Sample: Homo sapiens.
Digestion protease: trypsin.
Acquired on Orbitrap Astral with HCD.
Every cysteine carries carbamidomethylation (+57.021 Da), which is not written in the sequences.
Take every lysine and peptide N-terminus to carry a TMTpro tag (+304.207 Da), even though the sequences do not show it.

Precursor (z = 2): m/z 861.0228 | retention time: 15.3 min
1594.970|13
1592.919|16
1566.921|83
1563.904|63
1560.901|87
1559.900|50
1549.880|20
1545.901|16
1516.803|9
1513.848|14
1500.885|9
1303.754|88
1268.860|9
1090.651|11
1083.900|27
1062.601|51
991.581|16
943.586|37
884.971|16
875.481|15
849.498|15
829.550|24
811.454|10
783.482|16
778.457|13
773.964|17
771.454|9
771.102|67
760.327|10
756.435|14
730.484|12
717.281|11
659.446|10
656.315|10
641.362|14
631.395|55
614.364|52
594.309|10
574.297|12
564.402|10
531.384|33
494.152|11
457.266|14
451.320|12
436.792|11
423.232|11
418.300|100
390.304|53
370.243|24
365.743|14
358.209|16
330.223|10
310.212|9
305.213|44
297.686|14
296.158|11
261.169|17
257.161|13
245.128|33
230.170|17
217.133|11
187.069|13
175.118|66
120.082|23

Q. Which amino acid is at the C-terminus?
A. Arginine (R).

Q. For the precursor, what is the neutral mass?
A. That works out to 1720.031 Da: (m/z − 1.00728) × 2.

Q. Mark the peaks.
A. 175.118 y1; 631.395 y5; 778.457 y6; 991.581 y8; 1062.601 y9; 1303.754 y11; 418.300 b1; 531.384 b2; 659.446 b3; 730.484 b4; 829.550 b5; 943.586 b6; 1090.651 b7; 257.161 y2-17; 370.243 y3-17; 614.364 y5-17; 875.481 y7-17; 390.304 a1; 217.133 FP-28 internal; 245.128 FP internal; 120.082 immonium F; 305.213 intact tag

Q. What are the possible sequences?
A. ILQAVNFPFLVR (confidence 0.99)

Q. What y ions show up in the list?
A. y1, y5, y6, y8, y9 and y11.

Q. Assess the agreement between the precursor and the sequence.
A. Calculation gives m/z 861.0253, hence an error of -2.9 ppm.

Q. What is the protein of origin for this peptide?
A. cAMP-dependent protein kinase catalytic subunit beta (PRKACB, P22694), residues 95 to 106.